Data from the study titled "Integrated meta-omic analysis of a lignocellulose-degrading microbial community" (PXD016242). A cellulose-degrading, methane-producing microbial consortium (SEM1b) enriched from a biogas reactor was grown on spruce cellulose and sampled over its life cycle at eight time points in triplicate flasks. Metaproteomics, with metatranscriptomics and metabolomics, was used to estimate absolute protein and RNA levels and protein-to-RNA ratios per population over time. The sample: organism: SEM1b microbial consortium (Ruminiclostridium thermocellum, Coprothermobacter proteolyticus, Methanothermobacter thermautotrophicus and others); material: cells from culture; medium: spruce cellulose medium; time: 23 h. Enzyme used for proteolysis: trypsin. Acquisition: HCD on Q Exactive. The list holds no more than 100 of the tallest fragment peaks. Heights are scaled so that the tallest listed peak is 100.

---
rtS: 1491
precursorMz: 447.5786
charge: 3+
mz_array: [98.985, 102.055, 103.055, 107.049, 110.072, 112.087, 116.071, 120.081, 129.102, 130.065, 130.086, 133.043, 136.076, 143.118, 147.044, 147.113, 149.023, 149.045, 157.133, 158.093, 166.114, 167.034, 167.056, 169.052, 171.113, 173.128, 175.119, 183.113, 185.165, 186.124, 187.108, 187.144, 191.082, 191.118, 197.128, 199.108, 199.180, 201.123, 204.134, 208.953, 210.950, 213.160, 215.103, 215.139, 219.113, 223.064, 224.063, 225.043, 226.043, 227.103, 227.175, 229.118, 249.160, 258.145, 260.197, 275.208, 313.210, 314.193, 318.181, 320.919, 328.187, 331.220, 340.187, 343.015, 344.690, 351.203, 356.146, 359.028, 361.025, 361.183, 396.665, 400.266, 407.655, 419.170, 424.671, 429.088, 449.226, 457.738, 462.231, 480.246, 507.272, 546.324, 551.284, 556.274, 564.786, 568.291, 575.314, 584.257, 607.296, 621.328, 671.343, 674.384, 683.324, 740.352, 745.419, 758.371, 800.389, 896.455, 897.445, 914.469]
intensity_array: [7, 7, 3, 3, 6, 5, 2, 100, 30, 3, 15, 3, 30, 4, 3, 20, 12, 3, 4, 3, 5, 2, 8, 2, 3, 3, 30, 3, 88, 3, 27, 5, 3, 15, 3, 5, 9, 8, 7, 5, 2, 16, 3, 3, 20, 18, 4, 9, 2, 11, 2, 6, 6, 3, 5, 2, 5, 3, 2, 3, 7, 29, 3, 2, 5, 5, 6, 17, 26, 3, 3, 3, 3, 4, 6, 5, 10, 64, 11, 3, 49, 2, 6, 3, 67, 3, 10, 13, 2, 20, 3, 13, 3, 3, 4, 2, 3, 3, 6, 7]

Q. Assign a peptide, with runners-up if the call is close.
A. VIDVPEEIDRR, 0.99

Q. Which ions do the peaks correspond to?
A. y1 +R at 175.119, y2 +R at 331.220, y2^2 at 166.114, y5^2 +EID at 344.690, y7 +PE at 914.469, y7^2 at 457.738, y8^2 +V at 507.272, y9^2 +D at 564.786, y10^2 +I at 621.328, b2 +VI at 213.160, b3 +D at 328.187, y1-NH3 at 158.093, y2-H2O at 313.210, y2-NH3 at 314.193, y5-NH3 at 671.343, y6-NH3 at 800.389, y7-H2O at 896.455, y7-NH3 at 897.445, y7-NH3^2 at 449.226, y9-NH3^2 at 556.274, a2 at 185.165, internal-PEE at 356.146, internal-PEEID at 584.257, immonium E at 102.055, immonium R-NH3 at 112.087

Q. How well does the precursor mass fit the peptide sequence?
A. Taking 447.5771 as the calculated m/z, the error equals +3.3 ppm.